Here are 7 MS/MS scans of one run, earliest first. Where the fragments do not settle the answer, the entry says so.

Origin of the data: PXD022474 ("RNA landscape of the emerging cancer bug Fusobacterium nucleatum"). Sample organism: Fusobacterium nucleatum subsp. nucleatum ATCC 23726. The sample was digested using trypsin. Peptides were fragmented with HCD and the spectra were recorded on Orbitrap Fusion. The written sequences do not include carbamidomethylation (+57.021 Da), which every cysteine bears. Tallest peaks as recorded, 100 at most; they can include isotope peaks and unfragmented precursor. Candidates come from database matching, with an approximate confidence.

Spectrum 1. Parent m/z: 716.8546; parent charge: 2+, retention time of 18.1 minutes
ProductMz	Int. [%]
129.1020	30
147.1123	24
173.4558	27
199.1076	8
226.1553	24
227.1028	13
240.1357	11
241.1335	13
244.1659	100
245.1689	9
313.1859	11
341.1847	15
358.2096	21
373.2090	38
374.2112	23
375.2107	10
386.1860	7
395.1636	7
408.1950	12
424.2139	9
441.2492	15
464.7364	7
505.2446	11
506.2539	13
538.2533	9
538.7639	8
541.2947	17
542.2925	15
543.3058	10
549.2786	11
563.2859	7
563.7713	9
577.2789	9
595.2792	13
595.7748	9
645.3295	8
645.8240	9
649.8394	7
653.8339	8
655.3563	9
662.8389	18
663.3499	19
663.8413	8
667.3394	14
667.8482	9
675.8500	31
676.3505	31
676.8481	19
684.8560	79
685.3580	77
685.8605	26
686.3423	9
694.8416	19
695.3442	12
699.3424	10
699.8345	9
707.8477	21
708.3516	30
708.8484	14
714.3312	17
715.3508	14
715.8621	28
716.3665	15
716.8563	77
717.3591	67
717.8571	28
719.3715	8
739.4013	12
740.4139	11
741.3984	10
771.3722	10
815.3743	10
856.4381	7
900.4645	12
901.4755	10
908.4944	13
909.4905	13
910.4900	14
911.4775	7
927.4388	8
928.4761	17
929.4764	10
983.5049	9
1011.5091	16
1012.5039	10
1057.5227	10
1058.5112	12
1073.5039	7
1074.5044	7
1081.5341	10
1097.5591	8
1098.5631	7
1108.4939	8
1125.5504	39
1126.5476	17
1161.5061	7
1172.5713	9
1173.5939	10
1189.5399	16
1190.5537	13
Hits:
1. (ac)-TRNYHTLM(ox)NPK (weak)
Measured neutral mass: 1431.695 Da
Fragment annotation:
147.11 → y1
244.17 → y2
358.21 → y3
505.24 → y4
719.37 → y6
856.44 → y7
645.33 → y10^2
577.28 → b4
714.33 → b5
815.37 → b6
408.20 → b6^2
928.48 → b7
464.74 → b7^2
538.25 → b8^2
1189.54 → b9
595.28 → b9^2
129.10 → y1-18
226.16 → y2-18
341.18 → y3-17
441.25 → y4-64
1011.51 → b8-64
1125.55 → b9-64
549.28 → a4
686.34 → a5
900.46 → a7
684.86 → precursor-64^2
707.85 → precursor-18^2
708.35 → precursor-17^2
716.86 → precursor^2
245.17 → y2+i
685.36 → precursor-64^2+i
685.86 → precursor-64^2+2i
708.85 → precursor-17^2+i
717.36 → precursor^2+i
717.86 → precursor^2+2i
901.48 → a7+i
929.48 → b7+i
1012.50 → b8-64+i
1126.55 → b9-64+i
1190.55 → b9+i

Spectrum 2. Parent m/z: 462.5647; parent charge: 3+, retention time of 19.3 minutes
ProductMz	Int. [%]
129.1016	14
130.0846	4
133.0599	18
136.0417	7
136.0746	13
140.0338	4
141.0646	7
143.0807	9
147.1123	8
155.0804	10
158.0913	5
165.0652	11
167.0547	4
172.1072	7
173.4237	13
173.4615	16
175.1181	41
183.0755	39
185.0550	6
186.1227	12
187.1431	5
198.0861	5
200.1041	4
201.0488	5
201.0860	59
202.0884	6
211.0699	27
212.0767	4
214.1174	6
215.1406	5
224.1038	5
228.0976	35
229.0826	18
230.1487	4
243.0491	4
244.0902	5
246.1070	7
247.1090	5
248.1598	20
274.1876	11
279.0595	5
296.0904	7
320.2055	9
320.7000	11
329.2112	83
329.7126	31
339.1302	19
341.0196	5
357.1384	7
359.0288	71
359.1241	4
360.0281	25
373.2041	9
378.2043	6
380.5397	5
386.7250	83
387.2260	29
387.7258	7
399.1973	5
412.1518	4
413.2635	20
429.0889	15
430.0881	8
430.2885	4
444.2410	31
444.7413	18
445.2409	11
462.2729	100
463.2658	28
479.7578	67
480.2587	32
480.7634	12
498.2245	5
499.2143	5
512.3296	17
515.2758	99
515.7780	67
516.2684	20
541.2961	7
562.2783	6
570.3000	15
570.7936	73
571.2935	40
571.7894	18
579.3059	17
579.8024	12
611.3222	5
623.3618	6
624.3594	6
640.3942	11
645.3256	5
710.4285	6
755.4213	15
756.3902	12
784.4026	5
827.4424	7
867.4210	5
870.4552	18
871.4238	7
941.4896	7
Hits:
1. (+26)-DSQAADDQVRVR (strong)
Theoretical neutral mass: 1384.6695 Da
Precursor mass error: +2.0 ppm
Measured neutral mass: 1384.672 Da
Fragment annotation:
175.12 → y1
274.19 → y2
430.29 → y3
329.21 → y5^2
386.73 → y6^2
444.24 → y7^2
479.76 → y8^2
515.28 → y9^2
579.31 → y10^2
229.08 → b2
357.14 → b3
499.21 → b5
158.09 → y1-17
413.26 → y3-17
512.33 → y4-17
640.39 → y5-17
320.70 → y5-17^2
755.42 → y6-17
941.49 → y8-17
570.30 → y10-18^2
570.79 → y10-17^2
211.07 → b2-18
339.13 → b3-18
201.09 → a2
143.08 → int. AA
172.11 → int. QA-28
200.10 → int. QA
202.09 → a2+i
329.71 → y5^2+i
387.23 → y6^2+i
387.73 → y6^2+2i
444.74 → y7^2+i
445.24 → y7^2+2i
480.26 → y8^2+i
480.76 → y8^2+2i
515.78 → y9^2+i
571.29 → y10-17^2+i
579.80 → y10^2+i

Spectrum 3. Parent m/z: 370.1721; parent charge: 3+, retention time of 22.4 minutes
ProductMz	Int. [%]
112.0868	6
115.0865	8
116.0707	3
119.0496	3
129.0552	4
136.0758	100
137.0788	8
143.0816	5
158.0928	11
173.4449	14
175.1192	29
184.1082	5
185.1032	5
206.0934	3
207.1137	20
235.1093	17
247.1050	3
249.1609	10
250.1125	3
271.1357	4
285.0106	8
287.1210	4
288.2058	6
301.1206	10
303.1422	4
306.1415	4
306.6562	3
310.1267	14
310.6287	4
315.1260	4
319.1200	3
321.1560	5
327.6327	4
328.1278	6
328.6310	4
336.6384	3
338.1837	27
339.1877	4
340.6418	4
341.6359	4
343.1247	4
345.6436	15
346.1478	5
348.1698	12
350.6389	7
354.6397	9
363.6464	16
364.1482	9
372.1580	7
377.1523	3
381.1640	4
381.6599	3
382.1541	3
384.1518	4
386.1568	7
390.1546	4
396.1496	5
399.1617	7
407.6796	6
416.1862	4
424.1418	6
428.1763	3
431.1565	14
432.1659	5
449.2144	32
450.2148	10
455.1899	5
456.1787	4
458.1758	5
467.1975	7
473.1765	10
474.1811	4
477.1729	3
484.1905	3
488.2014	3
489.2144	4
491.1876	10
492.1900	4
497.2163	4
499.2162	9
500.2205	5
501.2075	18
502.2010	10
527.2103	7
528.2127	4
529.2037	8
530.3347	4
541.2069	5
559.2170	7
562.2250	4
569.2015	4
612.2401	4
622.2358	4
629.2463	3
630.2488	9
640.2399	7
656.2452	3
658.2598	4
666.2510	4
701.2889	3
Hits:
1. LYAAAGAEYR, carrying an aluminium ion in place of three protons (+23.958 Da) at an undetermined site (strong)
Measured neutral mass: 1107.494 Da
Fragment annotation:
175.12 → y1
338.18 → y2
491.19 → y3
562.23 → y4
310.13 → y5^2
345.64 → y6^2
381.16 → y7^2
158.09 → y1-17
321.16 → y2-17
473.18 → y3-18
301.12 → y5-18^2
336.64 → y6-18^2
372.16 → y7-18^2
407.68 → y8-18^2
489.21 → y9-18^2
249.16 → a2
112.09 → immonium R-17
136.08 → immonium Y
137.08 → immonium Y+i
310.63 → y5^2+i
339.19 → y2+i
346.15 → y6^2+i
474.18 → y3-18+i
492.19 → y3+i

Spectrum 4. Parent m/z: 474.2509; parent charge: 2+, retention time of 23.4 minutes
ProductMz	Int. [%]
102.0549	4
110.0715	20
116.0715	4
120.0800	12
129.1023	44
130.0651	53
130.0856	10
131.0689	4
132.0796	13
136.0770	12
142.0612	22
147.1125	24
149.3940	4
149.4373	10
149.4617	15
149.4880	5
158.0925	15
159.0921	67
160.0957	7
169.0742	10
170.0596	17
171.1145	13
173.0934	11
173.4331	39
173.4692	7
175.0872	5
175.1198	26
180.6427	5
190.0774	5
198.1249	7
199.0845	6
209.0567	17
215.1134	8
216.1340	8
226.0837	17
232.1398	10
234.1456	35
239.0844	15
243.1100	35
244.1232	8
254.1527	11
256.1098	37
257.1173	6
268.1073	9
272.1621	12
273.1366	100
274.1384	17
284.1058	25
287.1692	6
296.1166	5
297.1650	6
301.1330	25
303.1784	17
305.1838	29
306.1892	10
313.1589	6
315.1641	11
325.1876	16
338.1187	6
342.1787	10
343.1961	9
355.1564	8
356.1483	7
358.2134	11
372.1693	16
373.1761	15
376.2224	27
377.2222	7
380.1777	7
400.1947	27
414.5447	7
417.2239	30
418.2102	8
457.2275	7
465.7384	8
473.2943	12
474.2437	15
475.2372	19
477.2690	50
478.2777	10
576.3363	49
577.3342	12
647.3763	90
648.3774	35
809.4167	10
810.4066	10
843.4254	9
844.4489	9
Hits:
1. NWAVTAASK (moderate)
Measured neutral mass: 946.487 Da
Fragment annotation:
147.11 → y1
234.15 → y2
305.18 → y3
376.22 → y4
477.27 → y5
576.34 → y6
647.38 → y7
417.22 → y8^2
301.13 → b2
372.17 → b3
129.10 → y1-18
130.09 → y1-17
216.13 → y2-18
287.17 → y3-18
358.21 → y4-18
284.11 → b2-17
273.14 → a2
465.74 → precursor-17^2
171.11 → int. AV
173.09 → int. TA
254.15 → int. AVT-18
272.16 → int. AVT
159.09 → immonium W
160.10 → immonium W+i
274.14 → a2+i
306.19 → y3+i
377.22 → y4+i
577.33 → y6+i
648.38 → y7+i

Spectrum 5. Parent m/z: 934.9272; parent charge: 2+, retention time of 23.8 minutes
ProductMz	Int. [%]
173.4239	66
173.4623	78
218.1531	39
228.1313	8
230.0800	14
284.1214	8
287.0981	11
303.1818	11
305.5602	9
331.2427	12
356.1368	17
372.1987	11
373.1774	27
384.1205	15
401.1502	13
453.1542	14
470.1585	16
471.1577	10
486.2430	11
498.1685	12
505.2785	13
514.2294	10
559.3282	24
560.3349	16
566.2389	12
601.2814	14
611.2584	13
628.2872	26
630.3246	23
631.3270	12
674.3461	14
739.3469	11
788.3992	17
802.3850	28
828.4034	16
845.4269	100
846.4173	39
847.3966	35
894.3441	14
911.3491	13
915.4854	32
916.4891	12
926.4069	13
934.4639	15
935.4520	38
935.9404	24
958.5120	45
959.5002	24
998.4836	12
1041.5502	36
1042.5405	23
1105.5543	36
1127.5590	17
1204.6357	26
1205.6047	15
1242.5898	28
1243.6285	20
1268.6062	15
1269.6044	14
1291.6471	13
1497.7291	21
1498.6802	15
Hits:
1. IN(deam)GGGNSYM(ox)IGNDNNIAK (moderate)
2. INGGGN(deam)SYM(ox)IGNDNNIAK (very weak)
Measured neutral mass: 1867.840 Da
Fragment annotation (best match):
218.15 → y2
331.24 → y3
559.33 → y5
674.35 → y6
788.40 → y7
845.43 → y8
958.51 → y9
1105.55 → y10
1268.61 → y11
514.23 → b6
911.35 → b9
828.40 → y8-17
1041.55 → y10-64
1291.65 → y12-64
894.34 → b9-17
926.41 → precursor-17^2
230.08 → int. N(deam)GG
560.33 → y5+i
1269.60 → y11+i

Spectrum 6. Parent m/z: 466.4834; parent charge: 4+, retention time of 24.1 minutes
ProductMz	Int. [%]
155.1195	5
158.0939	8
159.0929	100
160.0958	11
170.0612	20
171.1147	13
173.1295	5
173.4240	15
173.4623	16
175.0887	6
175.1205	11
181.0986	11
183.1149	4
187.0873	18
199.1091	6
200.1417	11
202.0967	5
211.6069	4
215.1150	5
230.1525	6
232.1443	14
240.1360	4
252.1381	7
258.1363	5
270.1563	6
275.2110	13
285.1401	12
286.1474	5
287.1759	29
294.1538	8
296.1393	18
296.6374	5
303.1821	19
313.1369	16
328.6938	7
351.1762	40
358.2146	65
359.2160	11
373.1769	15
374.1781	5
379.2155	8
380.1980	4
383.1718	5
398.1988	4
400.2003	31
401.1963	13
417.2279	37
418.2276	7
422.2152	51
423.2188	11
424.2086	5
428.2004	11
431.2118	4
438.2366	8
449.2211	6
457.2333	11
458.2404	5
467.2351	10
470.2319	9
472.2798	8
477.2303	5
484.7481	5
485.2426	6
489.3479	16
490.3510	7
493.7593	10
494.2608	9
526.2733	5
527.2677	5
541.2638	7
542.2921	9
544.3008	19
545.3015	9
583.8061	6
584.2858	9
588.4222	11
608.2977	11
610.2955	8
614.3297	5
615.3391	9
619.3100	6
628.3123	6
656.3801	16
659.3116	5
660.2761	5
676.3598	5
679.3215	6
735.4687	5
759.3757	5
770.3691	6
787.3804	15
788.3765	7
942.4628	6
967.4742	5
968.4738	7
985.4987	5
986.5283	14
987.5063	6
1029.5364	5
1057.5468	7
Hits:
1. AKNWRW(ox)QPTAWAGM(ox)K (weak)
2. AKNW(ox)RWQPTAWAGM(ox)K (very weak)
Measured neutral mass: 1861.904 Da
Fragment annotation (best match):
294.15 → y2
351.18 → y3
422.22 → y4
211.61 → y4^2
608.30 → y5
679.32 → y6
200.14 → b2
656.38 → b5
328.69 → b5^2
986.53 → b7
493.76 → b7^2
542.29 → b8^2
628.31 → b10^2
230.15 → y2-64
287.18 → y3-64
358.21 → y4-64
296.14 → y5-17^2
183.11 → b2-17
968.47 → b7-18
484.75 → b7-18^2
485.24 → b7-17^2
583.81 → b9-18^2
584.29 → b9-17^2
619.31 → b10-18^2
428.20 → int. W(ox)QP
457.23 → int. NWR
527.27 → int. PTAWA
659.31 → int. NWRW(ox)
159.09 → immonium W
160.10 → immonium W+i
359.22 → y4-64+i
423.22 → y4+i
458.24 → int. NWR+i
494.26 → b7^2+i

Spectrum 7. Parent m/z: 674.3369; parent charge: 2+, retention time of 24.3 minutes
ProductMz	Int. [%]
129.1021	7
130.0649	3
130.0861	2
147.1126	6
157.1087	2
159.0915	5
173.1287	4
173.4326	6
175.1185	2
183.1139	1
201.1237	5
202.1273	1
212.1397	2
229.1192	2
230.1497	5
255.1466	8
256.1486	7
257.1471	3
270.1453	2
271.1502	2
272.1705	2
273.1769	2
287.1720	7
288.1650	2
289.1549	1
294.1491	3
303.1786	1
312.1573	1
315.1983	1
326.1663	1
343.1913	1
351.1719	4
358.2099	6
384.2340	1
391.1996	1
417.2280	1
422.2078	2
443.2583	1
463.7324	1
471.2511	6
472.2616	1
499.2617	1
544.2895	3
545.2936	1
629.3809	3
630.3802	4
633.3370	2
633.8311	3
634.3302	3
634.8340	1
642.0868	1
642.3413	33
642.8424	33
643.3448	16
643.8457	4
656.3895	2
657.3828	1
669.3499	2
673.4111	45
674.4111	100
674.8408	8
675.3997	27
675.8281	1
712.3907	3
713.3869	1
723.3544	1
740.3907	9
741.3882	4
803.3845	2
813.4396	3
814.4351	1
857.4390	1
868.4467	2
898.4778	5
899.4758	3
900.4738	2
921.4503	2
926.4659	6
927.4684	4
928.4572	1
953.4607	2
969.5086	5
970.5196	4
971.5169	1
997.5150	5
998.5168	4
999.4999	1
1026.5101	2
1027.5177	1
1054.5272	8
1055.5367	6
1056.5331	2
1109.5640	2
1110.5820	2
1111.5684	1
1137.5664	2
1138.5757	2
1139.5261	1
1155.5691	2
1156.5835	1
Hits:
1. RWQPTAWAGM(ox)K (very strong)
Molecular formula: C61H90N18O15S
Theoretical neutral mass: 1346.6554 Da
Precursor mass error: +2.9 ppm
Measured neutral mass: 1346.659 Da
Specificity: one end was not made by the enzyme
Fragment annotation:
147.11 → y1
294.15 → y2
351.17 → y3
422.21 → y4
343.19 → b2
471.25 → b3
669.35 → b5
740.39 → b6
926.47 → b7
463.73 → b7^2
997.52 → b8
499.26 → b8^2
1054.53 → b9
129.10 → y1-18
130.09 → y1-17
230.15 → y2-64
287.17 → y3-64
358.21 → y4-64
544.29 → y5-64
326.17 → b2-17
723.35 → b6-17
1137.57 → b10-64
315.20 → a2
443.26 → a3
712.39 → a6
898.48 → a7
969.51 → a8
642.34 → precursor-64^2
270.15 → int. PTA
159.09 → immonium W
545.29 → y5-64+i
642.84 → precursor-64^2+i
643.34 → precursor-64^2+2i
643.85 → precursor-64^2+3i
741.39 → b6+i
899.48 → a7+i
900.47 → a7+2i
927.47 → b7+i
970.52 → a8+i
971.52 → a8+2i
998.52 → b8+i
1055.54 → b9+i
1056.53 → b9+2i
1138.58 → b10-64+i